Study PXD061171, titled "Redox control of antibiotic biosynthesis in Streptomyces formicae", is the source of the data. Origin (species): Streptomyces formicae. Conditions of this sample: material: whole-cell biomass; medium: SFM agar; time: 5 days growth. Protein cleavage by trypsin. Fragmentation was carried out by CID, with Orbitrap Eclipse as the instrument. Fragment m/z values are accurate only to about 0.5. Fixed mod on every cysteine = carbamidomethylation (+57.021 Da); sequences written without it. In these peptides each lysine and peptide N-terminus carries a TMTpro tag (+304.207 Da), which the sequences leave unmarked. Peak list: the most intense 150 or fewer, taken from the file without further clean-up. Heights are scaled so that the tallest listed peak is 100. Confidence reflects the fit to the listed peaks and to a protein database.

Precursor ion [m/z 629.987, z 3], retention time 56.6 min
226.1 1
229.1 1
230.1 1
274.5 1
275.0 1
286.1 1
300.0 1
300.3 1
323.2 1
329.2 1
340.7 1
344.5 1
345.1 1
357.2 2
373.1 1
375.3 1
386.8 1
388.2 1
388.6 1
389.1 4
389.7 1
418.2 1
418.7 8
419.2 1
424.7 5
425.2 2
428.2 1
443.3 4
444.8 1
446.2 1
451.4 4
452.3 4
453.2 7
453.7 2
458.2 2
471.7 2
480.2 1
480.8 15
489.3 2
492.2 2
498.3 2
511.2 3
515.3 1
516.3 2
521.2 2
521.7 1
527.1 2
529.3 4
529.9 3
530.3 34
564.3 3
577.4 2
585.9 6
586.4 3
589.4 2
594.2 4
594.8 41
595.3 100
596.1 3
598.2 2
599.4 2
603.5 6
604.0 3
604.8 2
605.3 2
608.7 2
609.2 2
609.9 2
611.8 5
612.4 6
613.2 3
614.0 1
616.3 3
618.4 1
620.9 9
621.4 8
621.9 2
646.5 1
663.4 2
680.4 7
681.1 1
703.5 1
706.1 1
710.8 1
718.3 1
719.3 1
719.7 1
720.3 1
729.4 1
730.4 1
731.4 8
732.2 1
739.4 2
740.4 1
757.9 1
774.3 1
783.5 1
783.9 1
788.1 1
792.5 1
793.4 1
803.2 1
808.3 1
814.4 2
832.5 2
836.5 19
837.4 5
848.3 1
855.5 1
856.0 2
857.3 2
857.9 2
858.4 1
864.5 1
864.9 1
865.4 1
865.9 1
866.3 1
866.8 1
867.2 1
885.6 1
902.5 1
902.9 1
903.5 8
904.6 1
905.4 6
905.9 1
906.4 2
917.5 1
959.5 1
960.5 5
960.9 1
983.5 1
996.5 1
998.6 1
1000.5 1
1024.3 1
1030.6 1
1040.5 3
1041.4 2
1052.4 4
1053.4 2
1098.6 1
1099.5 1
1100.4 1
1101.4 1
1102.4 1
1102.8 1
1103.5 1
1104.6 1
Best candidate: TCNPAGFPGALGHER
ID confidence: 0.90
Modifications: only the fixed ones | Molecular formula: C75[13C]7H127N23[15N]2O24S | Calculated monoisotopic mass: 1886.9382 Da | Cleavages seen: 6 of 14 | Source protein: Alpha-galactosidase (KY5_0888, A0A291Q335) | Stretches of unproven order: T1-N3, P4-A5, A10-R15
Fragment assignments: 418.7: y8²⁺, 594.8: b9-H2O²⁺, 604.0: b9²⁺, 680.4: b3, 739.4: y7, 740.4: y7+i, 836.5: y8, 837.4: y8+i, 905.4: b6, 1040.5: y10, 1041.4: y10+i, 1052.4: b7, 1053.4: b7+i